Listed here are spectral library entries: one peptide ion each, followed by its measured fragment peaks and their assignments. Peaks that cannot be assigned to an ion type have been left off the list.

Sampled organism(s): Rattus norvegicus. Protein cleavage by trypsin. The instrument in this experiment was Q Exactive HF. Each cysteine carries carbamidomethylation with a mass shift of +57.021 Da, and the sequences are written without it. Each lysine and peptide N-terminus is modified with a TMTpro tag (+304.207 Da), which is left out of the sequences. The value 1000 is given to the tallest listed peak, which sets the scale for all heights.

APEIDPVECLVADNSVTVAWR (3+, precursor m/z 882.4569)
{169.133, 97} <PV-CO internal>
{175.119, 89} <y1>
{197.128, 64} <PV internal>
{290.080, 34} <EC internal>
{326.171, 113} <IDP internal>
{361.198, 56} <y2>
{376.251, 188} <b1>
{432.235, 120} <y3>
{486.202, 33} <PVEC internal>
{531.304, 36} <y4>
{602.347, 147} <b3>
{632.351, 93} <y5>
{715.431, 174} <b4>
{731.418, 49} <y6>
{812.446, 76} <b5-H2O>
{818.451, 68} <y7>
{830.457, 1000} <b5>
{927.510, 191} <b6>
{932.494, 180} <y8>
{998.585, 40} <a7>
{1026.579, 195} <b7>
{1047.521, 230} <y9>
{1101.534, 53} <y10-NH3>
{1118.559, 466} <y10>
{1155.621, 176} <b8>
{1200.603, 32} <y11-NH3>
{1217.627, 276} <y11>
{1315.653, 45} <b9>
{1330.712, 68} <y12>
{1490.741, 68} <y13>
{1619.783, 52} <y14>
How sure: confident

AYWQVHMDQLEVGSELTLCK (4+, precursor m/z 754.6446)
{110.071, 79} <imm. H>
{187.144, 60} <LT-CO internal>
{197.128, 34} <LT-H2O internal>
{215.139, 39} <LT internal>
{305.214, 43} <cleaved tag>
{451.320, 267} <y1>
{539.315, 38} <b2>
{610.814, 46} <b7^2>
{611.350, 633} <y2>
{724.435, 194} <y3>
{725.394, 39} <b3>
{825.483, 132} <y4>
{952.522, 160} <b5>
{1089.580, 166} <b6>
{1335.648, 207} <b8>
{1435.711, 90} <a9>
{1463.706, 550} <b9>
{1548.795, 93} <a10>
{1558.772, 46} <b10-H2O>
{1576.790, 461} <b10>
{1677.837, 89} <a11>
{1688.810, 41} <b11-NH3>
{1705.829, 1000} <b11>
{1776.905, 40} <a12>
{1786.885, 34} <b12-H2O>
{1804.901, 278} <b12>
{1861.922, 169} <b13>
{1930.944, 186} <b14-H2O>
{1948.955, 71} <b14>
{2059.986, 132} <b15-H2O>
{2077.997, 130} <b15>
{2274.115, 51} <b17-H2O>
How sure: confident

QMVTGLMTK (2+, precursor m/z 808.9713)
{305.214, 668} <cleaved tag>
{405.278, 217} <a1>
{433.273, 1000} <b1>
{451.320, 994} <y1>
{552.368, 599} <y2>
{564.313, 893} <b2>
{635.387, 231} <a3>
{663.382, 957} <b3>
{683.408, 672} <y3>
{764.430, 522} <b4>
{796.492, 203} <y4>
{821.451, 595} <b5>
{853.513, 615} <y5>
{934.536, 860} <b6>
{954.562, 421} <y6>
{1053.631, 363} <y7>
{1065.576, 539} <b7>
{1166.624, 262} <b8>
{1184.671, 463} <y8>
How sure: confident

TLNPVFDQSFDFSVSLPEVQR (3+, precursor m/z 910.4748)
{120.081, 362} <imm. F>
{175.119, 135} <y1>
{263.103, 75} <FD internal>
{406.262, 71} <b1>
{519.346, 125} <b2>
{611.315, 73} <y5-NH3>
{628.341, 595} <y5>
{633.389, 1000} <b3>
{741.426, 160} <y6>
{801.515, 171} <a5>
{828.456, 486} <y7>
{829.511, 617} <b5>
{927.526, 188} <y8>
{976.579, 254} <b6>
{1014.558, 333} <y9>
{1091.606, 188} <b7>
{1161.627, 211} <y10>
{1219.665, 82} <b8>
{1276.653, 193} <y11>
{1288.686, 106} <b9-H2O>
{1306.697, 118} <b9>
{1423.721, 121} <y12>
{1510.754, 101} <y13>
How sure: confident